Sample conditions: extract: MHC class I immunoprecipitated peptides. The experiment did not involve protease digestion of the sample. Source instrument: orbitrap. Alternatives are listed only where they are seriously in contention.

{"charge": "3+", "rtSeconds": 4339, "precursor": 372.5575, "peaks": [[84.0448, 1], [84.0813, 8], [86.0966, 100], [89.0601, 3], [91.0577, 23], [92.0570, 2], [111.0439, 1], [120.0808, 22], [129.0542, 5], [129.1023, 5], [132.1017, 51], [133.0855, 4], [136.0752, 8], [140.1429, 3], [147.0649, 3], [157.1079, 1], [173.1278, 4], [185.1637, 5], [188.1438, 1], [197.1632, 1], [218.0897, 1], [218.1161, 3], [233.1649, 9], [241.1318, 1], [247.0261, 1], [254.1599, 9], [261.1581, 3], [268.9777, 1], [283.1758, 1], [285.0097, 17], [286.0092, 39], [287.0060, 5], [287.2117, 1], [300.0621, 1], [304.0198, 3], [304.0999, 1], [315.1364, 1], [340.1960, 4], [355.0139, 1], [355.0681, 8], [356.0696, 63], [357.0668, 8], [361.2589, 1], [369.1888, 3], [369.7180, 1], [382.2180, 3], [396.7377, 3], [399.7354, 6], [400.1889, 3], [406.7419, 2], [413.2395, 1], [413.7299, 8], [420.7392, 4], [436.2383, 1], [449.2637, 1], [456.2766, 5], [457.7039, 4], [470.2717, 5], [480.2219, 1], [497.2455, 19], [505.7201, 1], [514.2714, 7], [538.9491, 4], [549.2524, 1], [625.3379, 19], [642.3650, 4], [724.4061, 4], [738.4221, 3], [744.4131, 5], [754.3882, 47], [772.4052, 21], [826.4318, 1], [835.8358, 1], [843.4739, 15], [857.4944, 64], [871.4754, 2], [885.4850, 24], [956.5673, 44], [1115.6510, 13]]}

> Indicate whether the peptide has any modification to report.
None to report.

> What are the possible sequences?
RPQDKFLVL 0.99

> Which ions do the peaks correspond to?
132.10 y1, 254.16 b2, 382.22 b3, 497.25 b4, 625.34 b5, 772.41 b6, 885.49 b7, 480.22 b4-NH3, 754.39 b6-H2O, 744.41 a6, 857.49 a7, 1115.65 precursor, 233.16 int(FL-CO), 261.16 int(FL), 84.04 imm Q-NH3, 84.08 imm K-NH3, 86.10 imm L/I, 120.08 imm F